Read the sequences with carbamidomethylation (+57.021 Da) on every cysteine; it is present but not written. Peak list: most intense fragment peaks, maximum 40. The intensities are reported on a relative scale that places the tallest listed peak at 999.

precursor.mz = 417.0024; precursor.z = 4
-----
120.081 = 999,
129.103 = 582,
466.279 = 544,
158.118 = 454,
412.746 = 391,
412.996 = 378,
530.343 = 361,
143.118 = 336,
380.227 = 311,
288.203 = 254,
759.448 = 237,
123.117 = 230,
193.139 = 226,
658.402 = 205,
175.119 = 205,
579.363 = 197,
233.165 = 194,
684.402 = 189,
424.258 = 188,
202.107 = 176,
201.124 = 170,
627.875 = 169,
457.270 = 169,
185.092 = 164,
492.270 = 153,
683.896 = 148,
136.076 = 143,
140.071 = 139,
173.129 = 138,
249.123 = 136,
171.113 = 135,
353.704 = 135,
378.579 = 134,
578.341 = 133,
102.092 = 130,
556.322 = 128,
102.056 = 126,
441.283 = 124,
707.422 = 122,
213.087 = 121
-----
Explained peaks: 466.279 y3 +YRK; 579.363 y4 +I; 707.422 y6 +GA; 492.270 y8++ +FE; 556.322 y9++ +K; 683.896 y12++ +AAI; 441.283 b5; 129.103 y1-H2O; 424.258 b5-NH3; 412.746 parent-NH3++++; 102.056 immonium E; 120.081 immonium F; 136.076 immonium Y; 412.996 parent-NH3++++ isotope; 684.402 y12++ isotope
Peptide matches:
1) KGLAAIKFEGAIYRK, probability 0.99
Molecular formula: C78H129N21O19
Error: +1.9 ppm
Species: Homo sapiens
Measured neutral mass: 1663.980 Da
Residues whose order the peaks leave open: K1-L3, F8-E9, G10-A11, Y13-K15

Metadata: Sample species: Homo sapiens. Sample details: extract: K-GG peptide immunoprecipitation. Digestion enzyme: trypsin. MS2 fragmentation method: HCD.